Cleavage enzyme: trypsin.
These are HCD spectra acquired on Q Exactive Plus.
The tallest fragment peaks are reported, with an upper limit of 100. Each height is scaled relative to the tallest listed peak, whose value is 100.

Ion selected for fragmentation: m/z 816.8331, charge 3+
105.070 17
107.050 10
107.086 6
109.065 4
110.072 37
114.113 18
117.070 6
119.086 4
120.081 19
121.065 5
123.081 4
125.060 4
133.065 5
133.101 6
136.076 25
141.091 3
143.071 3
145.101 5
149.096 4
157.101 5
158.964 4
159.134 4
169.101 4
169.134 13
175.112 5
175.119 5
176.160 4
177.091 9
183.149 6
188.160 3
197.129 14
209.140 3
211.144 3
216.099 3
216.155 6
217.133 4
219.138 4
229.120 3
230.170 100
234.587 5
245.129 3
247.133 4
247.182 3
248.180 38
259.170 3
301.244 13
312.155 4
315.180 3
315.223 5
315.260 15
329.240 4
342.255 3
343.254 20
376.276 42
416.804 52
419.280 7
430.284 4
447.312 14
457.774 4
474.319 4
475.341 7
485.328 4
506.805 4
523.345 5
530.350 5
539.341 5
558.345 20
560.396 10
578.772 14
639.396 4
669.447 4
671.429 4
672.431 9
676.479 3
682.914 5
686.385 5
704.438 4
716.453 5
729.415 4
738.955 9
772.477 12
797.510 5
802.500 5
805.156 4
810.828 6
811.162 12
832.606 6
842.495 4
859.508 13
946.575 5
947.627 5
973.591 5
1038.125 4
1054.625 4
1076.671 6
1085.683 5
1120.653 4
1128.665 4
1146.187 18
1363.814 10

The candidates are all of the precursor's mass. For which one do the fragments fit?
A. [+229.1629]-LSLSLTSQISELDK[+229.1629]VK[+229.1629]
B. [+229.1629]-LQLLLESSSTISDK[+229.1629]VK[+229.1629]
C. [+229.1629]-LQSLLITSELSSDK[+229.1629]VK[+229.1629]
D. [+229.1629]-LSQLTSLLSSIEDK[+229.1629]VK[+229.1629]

[+229.1629]-LSQLTSLLSSIEDK[+229.1629]VK[+229.1629], listed as D. The b and y ions that match come to 8 for A, 7 for B, 11 for C and 16 for D.

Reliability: very high, 99%
Fragment ions:
230.170 intact tag
315.260 a1
343.254 b1
376.276 y1
416.804 y3++
430.284 b2
474.319 y4++
475.341 y2
530.350 a3
558.345 b3
671.429 b4
738.955 y9++
772.477 b5
810.828 precursor-H2O+++
811.162 precursor-NH3+++
832.606 y3
859.508 b6
947.627 y4
1076.671 y5
1085.683 b8
1363.814 y8